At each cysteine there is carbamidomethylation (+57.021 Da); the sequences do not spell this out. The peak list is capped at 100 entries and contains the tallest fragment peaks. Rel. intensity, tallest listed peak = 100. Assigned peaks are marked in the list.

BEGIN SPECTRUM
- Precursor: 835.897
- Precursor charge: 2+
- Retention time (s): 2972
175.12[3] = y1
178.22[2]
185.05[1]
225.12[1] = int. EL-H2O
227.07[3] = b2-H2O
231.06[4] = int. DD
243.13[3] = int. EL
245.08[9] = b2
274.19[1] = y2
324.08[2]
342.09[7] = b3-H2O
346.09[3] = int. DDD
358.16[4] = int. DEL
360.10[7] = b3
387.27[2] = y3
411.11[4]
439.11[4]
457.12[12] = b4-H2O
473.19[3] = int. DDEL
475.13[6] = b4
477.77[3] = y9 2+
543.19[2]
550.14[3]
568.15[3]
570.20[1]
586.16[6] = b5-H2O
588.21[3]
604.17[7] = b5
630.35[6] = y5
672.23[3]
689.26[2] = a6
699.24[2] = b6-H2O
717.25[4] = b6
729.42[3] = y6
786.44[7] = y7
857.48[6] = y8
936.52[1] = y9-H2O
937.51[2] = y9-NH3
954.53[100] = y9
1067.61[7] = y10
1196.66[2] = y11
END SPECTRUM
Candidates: {"EDDDELPAGVNELVR": "99%"}
Elemental formula: C69H111N19O29; Share of listed intensity explained: 89%; Bond coverage: 12 of 14; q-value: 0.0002; Protein match: DNA-directed RNA polymerase subunit beta (rpoB, P60281); Position in protein: 847-861; Organism: Mycolicibacterium smegmatis; Residues whose order the peaks leave open: E1-D2, N11-E12

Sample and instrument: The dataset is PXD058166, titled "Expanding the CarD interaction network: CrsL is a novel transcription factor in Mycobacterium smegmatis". Species of origin: Mycolicibacterium smegmatis. FLAG pull-downs were used to find interaction partners of the essential transcription factor CarD and of ApeB in Mycobacterium smegmatis. Eluates from CarD-FLAG, ApeB-FLAG and untagged wild-type strains were analysed at exponential and stationary growth phase, one run each. The sample: material: cells; genotype: CarD-FLAG; treatment: anhydrotetracycline induction; dose: 1 ng/mL anhydrotetracycline; time: exponential phase (6 h); medium: Middlebrook 7H9 with 0.2% glycerol and 0.05% Tween 80; extract: anti-FLAG immunoprecipitation eluate. Protein cleavage by trypsin. Fragmentation: HCD; instrument: Orbitrap Fusion Lumos.